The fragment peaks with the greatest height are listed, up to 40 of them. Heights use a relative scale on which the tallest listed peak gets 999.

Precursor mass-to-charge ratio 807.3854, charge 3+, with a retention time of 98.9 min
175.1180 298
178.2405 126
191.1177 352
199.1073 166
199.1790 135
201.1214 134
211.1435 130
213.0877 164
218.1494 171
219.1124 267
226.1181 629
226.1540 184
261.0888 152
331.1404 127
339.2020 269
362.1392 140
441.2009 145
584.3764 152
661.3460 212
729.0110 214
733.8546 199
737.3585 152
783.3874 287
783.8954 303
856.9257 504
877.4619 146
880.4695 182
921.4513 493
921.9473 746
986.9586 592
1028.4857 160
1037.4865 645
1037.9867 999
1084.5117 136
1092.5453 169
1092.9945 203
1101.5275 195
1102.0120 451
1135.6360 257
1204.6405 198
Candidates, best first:
1. FAQTMEFVEEYLRDVVC(cam)QR | very strong
Calculated mass: 2419.1301 Da
Mass error: +1.8 ppm
Neutral mass: 2419.134 Da
Order not shown by the fragments: F1-A2, E9-D14, V15-Q18
Interpreted peaks: 1037.9867 = y16++ M+1, 921.9473 = y14++ M+1, 1037.4865 = y16++, 986.9586 = y15++, 856.9257 = y13++, 921.4513 = y14++, 191.1177 = a2+, 783.8954 = y12++ M+1, 175.1180 = y1+, 783.3874 = y12++, 219.1124 = b2+, 661.3460 = y5+, 1092.9945 = y17-NH3++, 733.8546 = y11++, 1101.5275 = y17++, 1028.4857 = y16-H2O++, 362.1392 = internal TME

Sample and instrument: This one is from Mus musculus. The sample: strain: C57; material: sensorimotor cortex homogenate; treatment: alpha-synuclein preformed fibrils; time: 3 months post-injection; extract: phosphopeptide enrichment (PolyMAC). Digest: trypsin. The mass spectrometer used was Orbitrap Fusion Lumos, with HCD as the fragmentation method.